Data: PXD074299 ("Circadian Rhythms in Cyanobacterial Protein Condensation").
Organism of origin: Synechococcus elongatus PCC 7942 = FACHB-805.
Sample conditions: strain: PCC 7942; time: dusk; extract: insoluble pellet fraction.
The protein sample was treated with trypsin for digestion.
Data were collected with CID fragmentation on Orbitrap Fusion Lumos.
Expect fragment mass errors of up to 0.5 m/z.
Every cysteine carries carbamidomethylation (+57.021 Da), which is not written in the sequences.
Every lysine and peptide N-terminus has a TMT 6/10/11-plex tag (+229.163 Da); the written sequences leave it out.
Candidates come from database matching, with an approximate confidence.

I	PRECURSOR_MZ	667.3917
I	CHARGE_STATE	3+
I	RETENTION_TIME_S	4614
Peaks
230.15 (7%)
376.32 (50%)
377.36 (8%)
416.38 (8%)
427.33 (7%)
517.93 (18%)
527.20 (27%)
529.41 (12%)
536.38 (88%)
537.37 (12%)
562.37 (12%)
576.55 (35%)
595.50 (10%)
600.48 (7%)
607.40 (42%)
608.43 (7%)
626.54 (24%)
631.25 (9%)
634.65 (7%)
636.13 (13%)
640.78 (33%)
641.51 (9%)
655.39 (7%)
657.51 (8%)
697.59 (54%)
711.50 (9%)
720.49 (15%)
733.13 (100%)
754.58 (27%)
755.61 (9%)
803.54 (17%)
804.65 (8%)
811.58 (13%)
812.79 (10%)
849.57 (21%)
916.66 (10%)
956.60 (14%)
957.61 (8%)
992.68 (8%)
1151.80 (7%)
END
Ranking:
1) IAIVGAGPSGVELACK | 99%
Calculated monoisotopic mass: 1999.1542 Da
Precursor error: -0.5 ppm
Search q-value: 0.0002
Assignments: 376.32 = y1, 377.36 = y1 iso1, 517.93 = b10-H2O++, 527.20 = b10++, 536.38 = y2, 537.37 = y2 iso1, 576.55 = b11++, 595.50 = y9++, 607.40 = y3, 626.54 = b4, 640.78 = b12++, 697.59 = b13++, 720.49 = y4, 733.13 = b14++, 754.58 = b6, 755.61 = b6 iso1, 811.58 = b7, 849.57 = y5, 1151.80 = b11